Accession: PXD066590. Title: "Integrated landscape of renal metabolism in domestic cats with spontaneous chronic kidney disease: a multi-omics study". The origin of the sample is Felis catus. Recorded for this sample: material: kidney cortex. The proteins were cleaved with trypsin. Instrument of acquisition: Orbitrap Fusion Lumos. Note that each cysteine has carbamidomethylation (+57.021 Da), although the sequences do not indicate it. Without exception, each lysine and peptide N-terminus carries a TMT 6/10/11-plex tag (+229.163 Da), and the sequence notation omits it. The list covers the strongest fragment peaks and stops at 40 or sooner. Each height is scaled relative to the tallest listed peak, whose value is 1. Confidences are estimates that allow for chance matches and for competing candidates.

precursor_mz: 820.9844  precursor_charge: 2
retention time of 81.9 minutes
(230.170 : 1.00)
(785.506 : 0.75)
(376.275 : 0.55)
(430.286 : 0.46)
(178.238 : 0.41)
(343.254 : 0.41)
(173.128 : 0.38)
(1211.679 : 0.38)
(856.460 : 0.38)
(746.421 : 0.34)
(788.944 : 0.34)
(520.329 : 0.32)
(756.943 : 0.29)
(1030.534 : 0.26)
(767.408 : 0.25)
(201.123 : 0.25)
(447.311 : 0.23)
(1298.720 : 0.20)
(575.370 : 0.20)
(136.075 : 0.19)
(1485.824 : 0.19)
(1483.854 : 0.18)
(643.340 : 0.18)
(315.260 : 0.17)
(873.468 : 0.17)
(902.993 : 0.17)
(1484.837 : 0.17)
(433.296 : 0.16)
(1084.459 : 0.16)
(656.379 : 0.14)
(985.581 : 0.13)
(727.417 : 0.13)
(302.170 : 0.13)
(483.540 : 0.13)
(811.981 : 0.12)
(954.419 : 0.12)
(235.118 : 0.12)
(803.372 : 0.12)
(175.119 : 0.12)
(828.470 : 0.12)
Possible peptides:
1. LSPEAEPLGAAK (secure)
Monoisotopic mass: 1639.9551 Da
Intensity explained: 51%
Backbone bonds with an ion: 8 of 11
Observed mass: 1639.954 Da
Fragment assignments: intact tag at 230.170 | a1 at 315.260 | b1 at 343.254 | y1 at 376.275 | b2 at 430.286 | y2 at 447.311 | y4 at 575.370 | b4 at 656.379 | b5 at 727.417 | y6 at 785.506 | precursor-H2O++ at 811.981 | a6 at 828.470 | b6 at 856.460 | y8 at 985.581 | y10 at 1211.679 | y11 at 1298.720